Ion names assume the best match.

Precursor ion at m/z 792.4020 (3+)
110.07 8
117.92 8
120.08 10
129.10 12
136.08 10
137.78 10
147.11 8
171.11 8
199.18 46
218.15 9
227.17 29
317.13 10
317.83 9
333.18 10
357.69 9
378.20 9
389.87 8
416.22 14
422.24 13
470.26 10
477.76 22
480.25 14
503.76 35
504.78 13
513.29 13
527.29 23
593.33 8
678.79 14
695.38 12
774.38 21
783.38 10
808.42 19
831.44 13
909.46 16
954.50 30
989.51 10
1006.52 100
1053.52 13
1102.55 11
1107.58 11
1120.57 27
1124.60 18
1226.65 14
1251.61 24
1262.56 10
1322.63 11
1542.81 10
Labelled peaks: 147.11 y1+ +K | 218.15 y2+ +A | 333.18 y3+ +D | 480.25 y4+ +F | 593.33 y5+ +I | 808.42 y7+ +NT | 909.46 y8+ +T | 1006.52 y9+ +P | 503.76 y9++ | 1120.57 y10+ +N | 1251.61 y11+ +M | 1322.63 y12+ +A | 227.17 b2+ +LI | 470.26 b5+ +GDA | 954.50 b9+ | 477.76 b9++ | 527.29 b10++ +V | 1124.60 b11+ +A | 129.10 y1-H2O+ | 989.51 y9-NH3+ | 1102.55 y10-H2O+ | 695.38 b7-NH3+ | 1107.58 b11-NH3+ | 199.18 a2+ | 171.11 int(IG) | 317.13 int(AMN) | 120.08 immonium F
Proposed peptide: LIGDAAK(carb)NQVAMNPTNTIFDAK
Confidence in the match: 85%
Next best: n/a
Theoretical neutral mass: 2374.1951 Da | Intensity explained: 70% | Taxon: Homo sapiens | Measured neutral mass: 2374.184 Da | Residues the ladder does not order: G3-A5, A6-Q9, N16-T17

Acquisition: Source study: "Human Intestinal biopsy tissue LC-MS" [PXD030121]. The origin of the sample is Homo sapiens. The sample: material: colon biopsy tissue; clinical group: severe ulcerative colitis; treatment: none (no infliximab history). Digested with trypsin. Mass spectrometer Orbitrap Exploris 480, fragmentation HCD.